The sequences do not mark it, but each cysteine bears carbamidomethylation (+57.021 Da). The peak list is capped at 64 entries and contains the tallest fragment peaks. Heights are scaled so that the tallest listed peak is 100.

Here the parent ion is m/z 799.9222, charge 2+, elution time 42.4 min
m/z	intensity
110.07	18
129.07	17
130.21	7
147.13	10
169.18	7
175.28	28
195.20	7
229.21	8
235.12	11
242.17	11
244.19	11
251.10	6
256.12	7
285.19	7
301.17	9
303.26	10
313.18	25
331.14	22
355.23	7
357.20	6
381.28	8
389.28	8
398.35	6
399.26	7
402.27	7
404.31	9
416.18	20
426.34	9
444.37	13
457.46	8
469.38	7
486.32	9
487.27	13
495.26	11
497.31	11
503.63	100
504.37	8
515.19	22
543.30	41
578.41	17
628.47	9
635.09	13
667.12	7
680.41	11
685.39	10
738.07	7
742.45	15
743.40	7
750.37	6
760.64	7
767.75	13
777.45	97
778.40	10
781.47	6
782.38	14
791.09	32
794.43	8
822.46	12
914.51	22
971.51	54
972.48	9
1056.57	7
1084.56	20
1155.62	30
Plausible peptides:
- N[Deamidated]GSAIAIGHPHPATVR 0.99
Modifications: deamidation on N1
Formula: C69H111N23O21
Error: -1.7 ppm
Intensity explained: 63%
Bonds covered: 10 of 15
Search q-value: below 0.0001
Observed mass: 1597.830 Da
Peak labels: 777.45 y7 | 971.51 y9 | 543.30 y5 | 791.09 precursor-H2O^2 | 1155.62 y11 | 175.28 y1 | 313.18 b4-H2O | 515.19 b6 | 914.51 y8 | 331.14 b4 | 1084.56 y10 | 416.18 a5 | 110.07 imm(H) | 578.41 y11^2 | 742.45 y15^2 | 444.37 b5 | 487.27 a6 | 635.09 y12^2 | 822.46 b9 | 242.17 b3-H2O | 680.41 y6 | 497.31 b6-H2O | 778.40 y7 13C | 685.39 b8 | 486.32 y9^2 | 972.48 y9 13C | 628.47 b7 | 426.34 b5-H2O | 794.43 a9 | 256.12 y2-H2O | 1056.57 b11 | 357.20 y3-H2O

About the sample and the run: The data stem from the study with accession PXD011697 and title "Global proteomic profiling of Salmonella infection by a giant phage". Conditions of this sample: organism: Salmonella enterica serovar Typhimurium; material: cells; medium: M9CA medium with glucose. The proteins had been digested by trypsin. For these measurements the instrument was Orbitrap Fusion Lumos. MS2 resolution: low (0.5 m/z tolerance).